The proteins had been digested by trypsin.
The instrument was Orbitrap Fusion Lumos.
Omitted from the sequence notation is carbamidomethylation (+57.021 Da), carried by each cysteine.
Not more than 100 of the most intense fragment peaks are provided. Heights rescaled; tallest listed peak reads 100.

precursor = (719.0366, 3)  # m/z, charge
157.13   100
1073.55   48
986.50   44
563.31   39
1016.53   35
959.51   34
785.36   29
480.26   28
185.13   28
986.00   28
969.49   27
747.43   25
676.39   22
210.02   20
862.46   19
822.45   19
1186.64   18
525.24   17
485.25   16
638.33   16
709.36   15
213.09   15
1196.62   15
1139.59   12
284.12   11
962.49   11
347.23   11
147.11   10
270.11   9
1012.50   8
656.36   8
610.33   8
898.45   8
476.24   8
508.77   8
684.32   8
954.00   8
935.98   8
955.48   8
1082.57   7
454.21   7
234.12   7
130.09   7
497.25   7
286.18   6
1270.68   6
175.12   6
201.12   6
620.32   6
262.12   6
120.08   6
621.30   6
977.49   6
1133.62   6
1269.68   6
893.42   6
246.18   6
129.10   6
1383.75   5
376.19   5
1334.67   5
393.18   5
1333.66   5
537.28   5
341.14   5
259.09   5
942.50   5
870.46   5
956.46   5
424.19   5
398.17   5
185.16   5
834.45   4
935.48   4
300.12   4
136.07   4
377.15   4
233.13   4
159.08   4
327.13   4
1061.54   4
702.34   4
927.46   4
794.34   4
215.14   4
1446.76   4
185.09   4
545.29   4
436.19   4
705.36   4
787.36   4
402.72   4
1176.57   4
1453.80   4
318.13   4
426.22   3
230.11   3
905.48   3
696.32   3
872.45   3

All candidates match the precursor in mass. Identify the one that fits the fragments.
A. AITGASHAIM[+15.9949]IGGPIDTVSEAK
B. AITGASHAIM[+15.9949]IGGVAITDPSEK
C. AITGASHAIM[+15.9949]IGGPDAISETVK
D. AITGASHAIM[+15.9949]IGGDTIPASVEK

The answer is C.

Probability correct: 99%
Labelled peaks:
a2: 157.13
y11: 1073.55
y20 2+ isotope: 986.50
y5: 563.31
y10: 1016.53
y9: 959.51
y9 2+: 480.26
b2: 185.13
y20 2+: 986.00
b10: 969.49
y7: 747.43
y6: 676.39
y8: 862.46
b9: 822.45
y12: 1186.64
b10 2+: 485.25
b7: 638.33
b8: 709.36
int(PD): 213.09
b13: 1196.62
b12: 1139.59
int(PDA): 284.12
y3: 347.23
y1: 147.11
int(GPD): 270.11
a7: 610.33
y18-NH3 2+: 898.45
b10-H2O 2+: 476.24
y10 2+: 508.77
y20-CH4SO 2+: 954.00
y19 2+ isotope: 935.98
b20 2+: 955.48
b11: 1082.57
y1-NH3: 130.09
b3: 286.18
int(IS): 201.12
b7-H2O: 620.32
y20-NH3 2+: 977.49
y2: 246.18
y1-H2O: 129.10
y13 isotope: 1334.67
y13: 1333.66
y11 2+: 537.28
y19 2+: 935.48
int(TG): 159.08
int(GGPD): 327.13
int(IT): 215.14
y14: 1446.76
int(PD-CO): 185.09
y5-H2O: 545.29
b9-H2O 2+: 402.72
y15-CH4SO: 1453.80
int(TGA): 230.11